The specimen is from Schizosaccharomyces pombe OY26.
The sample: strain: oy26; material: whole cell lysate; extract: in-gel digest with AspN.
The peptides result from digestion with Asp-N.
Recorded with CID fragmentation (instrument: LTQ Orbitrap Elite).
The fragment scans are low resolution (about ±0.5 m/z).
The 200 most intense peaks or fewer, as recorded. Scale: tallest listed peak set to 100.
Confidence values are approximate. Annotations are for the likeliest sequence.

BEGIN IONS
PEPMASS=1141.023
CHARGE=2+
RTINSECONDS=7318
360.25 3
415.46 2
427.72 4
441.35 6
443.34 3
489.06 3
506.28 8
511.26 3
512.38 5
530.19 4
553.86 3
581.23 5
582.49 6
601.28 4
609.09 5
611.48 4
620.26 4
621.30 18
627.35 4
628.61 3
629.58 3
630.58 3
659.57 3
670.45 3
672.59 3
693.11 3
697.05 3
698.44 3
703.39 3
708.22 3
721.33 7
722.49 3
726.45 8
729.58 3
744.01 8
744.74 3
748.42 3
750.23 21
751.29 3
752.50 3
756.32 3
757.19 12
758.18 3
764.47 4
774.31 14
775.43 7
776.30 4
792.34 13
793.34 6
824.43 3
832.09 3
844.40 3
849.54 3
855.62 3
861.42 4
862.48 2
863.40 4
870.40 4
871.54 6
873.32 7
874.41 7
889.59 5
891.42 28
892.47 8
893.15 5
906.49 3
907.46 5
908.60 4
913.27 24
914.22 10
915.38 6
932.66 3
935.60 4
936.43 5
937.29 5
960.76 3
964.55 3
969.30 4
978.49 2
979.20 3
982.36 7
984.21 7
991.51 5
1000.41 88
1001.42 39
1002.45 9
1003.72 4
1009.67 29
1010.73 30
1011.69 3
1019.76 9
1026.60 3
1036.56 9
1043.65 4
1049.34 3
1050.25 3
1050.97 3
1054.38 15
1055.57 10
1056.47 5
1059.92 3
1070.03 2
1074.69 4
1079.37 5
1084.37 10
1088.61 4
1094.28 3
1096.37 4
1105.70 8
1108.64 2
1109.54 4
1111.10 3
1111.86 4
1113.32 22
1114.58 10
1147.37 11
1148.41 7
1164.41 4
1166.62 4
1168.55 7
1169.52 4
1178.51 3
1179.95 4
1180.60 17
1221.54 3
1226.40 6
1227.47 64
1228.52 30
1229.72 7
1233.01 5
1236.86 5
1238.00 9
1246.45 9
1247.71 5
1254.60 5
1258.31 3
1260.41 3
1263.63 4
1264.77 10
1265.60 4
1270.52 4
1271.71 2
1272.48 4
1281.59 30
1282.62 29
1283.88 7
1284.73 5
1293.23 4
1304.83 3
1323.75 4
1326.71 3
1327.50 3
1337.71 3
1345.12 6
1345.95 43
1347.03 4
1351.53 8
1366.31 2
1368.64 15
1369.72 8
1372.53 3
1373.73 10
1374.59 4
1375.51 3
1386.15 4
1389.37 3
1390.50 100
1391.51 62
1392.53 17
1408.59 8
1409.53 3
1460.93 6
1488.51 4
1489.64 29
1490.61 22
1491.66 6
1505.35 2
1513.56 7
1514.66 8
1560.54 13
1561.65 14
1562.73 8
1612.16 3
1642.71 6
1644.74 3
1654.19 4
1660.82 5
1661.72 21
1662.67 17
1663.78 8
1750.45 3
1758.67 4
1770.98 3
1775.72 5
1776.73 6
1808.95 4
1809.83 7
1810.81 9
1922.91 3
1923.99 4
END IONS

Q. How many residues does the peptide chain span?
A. It has 19 residues.

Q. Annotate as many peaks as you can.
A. 506.28: y4; 621.30: y5; 750.23: y6; 913.27: y7; 1000.41: y8; 1113.32: y9; 1227.47: y10; 1390.50: y11; 1489.64: y12; 1560.54: y13; 1661.72: y14; 620.26: b5; 721.33: b6; 792.34: b7; 891.42: b8; 1054.38: b9; 1168.55: b10; 1281.59: b11; 1368.64: b12; 1660.82: b14; 1775.72: b15; 982.36: y8-H2O; 1096.37: y9-NH3; 1372.53: y11-H2O; 703.39: b6-H2O; 774.31: b7-H2O; 873.32: b8-H2O; 1036.56: b9-H2O; 1263.63: b11-H2O; 1514.66: b13-NH3; 1642.71: b14-H2O; 863.40: a8; 722.49: b6 13C; 751.29: y6 13C; 775.43: b7-H2O 13C; 793.34: b7 13C; 892.47: b8 13C; 914.22: y7 13C; 1001.42: y8 13C; 1055.57: b9 13C; 1169.52: b10 13C; 1228.52: y10 13C; 1282.62: b11 13C; 1369.72: b12 13C; 1391.51: y11 13C; 1490.61: y12 13C; 1561.65: y13 13C; 1662.67: y14 13C; 1776.73: b15 13C

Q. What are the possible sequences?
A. DFPLFTAVYNISYEDM(+15.99)DPK (99%)

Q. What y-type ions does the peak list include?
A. y4, y5, y6, y7, y8, y9, y10, y11, y12, y13 and y14.

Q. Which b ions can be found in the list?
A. b5, b6, b7, b8, b9, b10, b11, b12, b14 and b15.